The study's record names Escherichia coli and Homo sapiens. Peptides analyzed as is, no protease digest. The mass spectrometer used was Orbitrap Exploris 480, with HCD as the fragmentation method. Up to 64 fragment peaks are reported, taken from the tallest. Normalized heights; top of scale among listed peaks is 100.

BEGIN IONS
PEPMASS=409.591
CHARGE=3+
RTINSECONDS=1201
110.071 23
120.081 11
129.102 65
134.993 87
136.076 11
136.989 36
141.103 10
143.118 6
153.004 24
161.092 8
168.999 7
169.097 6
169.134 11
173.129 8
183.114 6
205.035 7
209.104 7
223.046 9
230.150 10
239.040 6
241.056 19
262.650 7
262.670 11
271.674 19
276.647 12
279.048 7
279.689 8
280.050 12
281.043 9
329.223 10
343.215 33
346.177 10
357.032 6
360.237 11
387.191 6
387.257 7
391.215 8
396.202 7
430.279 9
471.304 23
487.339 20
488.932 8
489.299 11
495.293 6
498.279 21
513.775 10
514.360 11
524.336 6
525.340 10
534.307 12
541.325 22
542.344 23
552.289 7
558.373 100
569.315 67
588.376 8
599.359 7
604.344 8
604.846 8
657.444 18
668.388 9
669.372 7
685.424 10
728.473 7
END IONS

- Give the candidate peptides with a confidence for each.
  RSVKAPVTKVAA, 0.99

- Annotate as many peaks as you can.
  161.092 is y2+, 262.670 is b5-H2O++, 271.674 is b5++, 343.215 is b3+, 471.304 is b4+, 489.299 is y5+, 524.336 is b5-H2O+, 542.344 is b5+, 588.376 is y6+, 668.388 is y7-NH3+, 685.424 is y7+

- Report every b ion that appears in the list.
  b3, b4 and b5.